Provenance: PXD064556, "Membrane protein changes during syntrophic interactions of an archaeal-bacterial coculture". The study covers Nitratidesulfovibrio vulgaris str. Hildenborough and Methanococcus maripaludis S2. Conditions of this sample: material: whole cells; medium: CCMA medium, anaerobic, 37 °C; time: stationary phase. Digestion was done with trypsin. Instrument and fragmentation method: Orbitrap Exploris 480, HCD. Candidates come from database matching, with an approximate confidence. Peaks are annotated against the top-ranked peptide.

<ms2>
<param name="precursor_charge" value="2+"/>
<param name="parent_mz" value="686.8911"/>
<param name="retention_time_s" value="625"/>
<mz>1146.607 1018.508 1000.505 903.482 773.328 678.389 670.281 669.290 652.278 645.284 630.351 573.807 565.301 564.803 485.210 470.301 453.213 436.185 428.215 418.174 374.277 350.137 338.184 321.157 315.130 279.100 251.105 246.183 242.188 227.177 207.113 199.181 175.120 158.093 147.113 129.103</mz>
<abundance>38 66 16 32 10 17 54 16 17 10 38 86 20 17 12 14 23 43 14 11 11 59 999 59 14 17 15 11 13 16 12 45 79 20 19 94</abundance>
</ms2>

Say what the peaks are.
147.113: y1, 246.183: y2, 374.277: y3, 903.482: y8, 1018.508: y9, 1146.607: y10, 573.807: y10++, 630.351: y11++, 227.177: b2, 470.301: b4, 129.103: y1-H2O, 1000.505: y9-H2O, 564.803: y10-H2O++, 565.301: y10-NH3++, 199.181: a2

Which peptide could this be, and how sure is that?
ILKDGEVEDKVK
How sure: 0.99

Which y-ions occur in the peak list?
y1, y2, y3, y8, y9, y10 and y11.

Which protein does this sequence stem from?
CDC48 cell division cycle protein family member (MMP0176, Q6M0U2, Methanococcus maripaludis), residues 407 to 418.